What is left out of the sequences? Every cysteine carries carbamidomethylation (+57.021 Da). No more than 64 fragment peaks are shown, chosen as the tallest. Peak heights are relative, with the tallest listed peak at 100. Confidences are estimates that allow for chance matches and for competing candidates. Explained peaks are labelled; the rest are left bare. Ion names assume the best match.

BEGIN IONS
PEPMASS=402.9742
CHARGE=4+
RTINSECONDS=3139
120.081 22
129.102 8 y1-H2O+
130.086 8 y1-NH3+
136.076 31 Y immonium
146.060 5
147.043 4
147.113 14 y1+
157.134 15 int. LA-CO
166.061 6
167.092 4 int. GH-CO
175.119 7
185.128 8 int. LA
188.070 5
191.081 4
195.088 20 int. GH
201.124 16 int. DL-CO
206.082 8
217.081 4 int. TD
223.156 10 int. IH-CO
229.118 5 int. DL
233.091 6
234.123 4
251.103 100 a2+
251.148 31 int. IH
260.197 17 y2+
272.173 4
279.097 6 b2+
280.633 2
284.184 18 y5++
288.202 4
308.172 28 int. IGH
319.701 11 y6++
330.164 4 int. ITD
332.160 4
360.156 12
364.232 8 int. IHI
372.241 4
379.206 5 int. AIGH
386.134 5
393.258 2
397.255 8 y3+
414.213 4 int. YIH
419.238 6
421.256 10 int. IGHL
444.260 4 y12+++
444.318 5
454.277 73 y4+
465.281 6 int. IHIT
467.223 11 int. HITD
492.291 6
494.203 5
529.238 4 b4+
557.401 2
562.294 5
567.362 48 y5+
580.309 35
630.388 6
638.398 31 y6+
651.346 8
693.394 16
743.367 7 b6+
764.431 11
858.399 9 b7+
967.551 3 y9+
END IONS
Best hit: DYIHITDLAIGHLK [confident, 99%]
Modified residues: none
Error: +0.3 ppm
Cleavages seen: 11 of 13
Taxon: Psylliodes chrysocephalus

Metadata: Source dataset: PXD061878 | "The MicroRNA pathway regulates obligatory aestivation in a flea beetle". The biological material was derived from Psylliodes chrysocephalus. The sample: material: whole body, adult females (pool of 4). Proteolysis: trypsin. Acquisition: HCD on Q Exactive.